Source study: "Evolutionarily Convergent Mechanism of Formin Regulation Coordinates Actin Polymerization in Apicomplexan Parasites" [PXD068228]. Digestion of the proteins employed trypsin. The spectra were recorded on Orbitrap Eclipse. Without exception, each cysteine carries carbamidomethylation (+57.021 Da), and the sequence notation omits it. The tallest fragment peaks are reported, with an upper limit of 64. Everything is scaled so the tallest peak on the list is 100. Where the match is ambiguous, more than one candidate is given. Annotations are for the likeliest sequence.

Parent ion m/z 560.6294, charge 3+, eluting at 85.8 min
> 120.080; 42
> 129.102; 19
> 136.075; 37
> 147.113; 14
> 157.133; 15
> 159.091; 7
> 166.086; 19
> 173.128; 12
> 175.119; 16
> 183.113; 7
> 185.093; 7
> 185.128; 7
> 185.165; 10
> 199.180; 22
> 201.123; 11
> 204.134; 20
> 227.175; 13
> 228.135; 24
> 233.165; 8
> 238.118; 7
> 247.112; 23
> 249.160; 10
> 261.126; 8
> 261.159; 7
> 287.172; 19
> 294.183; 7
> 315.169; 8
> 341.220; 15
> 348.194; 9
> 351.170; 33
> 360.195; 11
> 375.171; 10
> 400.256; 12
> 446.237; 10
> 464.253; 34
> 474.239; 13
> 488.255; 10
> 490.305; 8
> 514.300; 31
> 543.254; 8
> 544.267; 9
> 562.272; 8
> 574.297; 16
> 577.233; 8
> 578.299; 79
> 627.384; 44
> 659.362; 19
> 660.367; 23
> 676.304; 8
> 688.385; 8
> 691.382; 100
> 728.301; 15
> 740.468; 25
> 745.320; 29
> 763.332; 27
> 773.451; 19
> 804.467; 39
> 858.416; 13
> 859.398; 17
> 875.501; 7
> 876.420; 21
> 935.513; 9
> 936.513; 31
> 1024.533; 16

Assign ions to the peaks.
129.102 -> y1-H2O; 147.113 -> y1; 173.128 -> SL-CO internal; 183.113 -> b2-CH4SO; 199.180 -> LL-CO internal; 201.123 -> SL internal; 204.134 -> y2; 227.175 -> LL internal; 228.135 -> LN internal; 247.112 -> b2; 261.126 -> M(+15.99)L internal; 287.172 -> y3-CH4SO; 315.169 -> LNS internal; 341.220 -> LLN internal; 351.170 -> y3; 360.195 -> b3; 375.171 -> M(+15.99)LN internal; 400.256 -> y4-CH4SO; 464.253 -> y4; 474.239 -> b4; 488.255 -> LNLM(+15.99) internal; 514.300 -> y5-CH4SO; 578.299 -> y5; 627.384 -> y6-CH4SO; 676.304 -> b6; 691.382 -> y6; 740.468 -> y7-CH4SO; 745.320 -> b7-H2O; 763.332 -> b7; 804.467 -> y7; 876.420 -> b8

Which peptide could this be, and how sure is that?
VM(+15.99)LNSDSLLLNLM(+15.99)GK
P(correct): 0.99
Close rivals: none

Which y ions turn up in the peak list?
y1, y2, y3, y4, y5, y6 and y7.

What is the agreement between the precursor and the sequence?
By calculation the m/z is 560.6284, which means an error of +1.8 ppm.

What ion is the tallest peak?
m/z 691.382 is labelled y6, which refers to the last 6 residues (LNLMGK), charge 1+.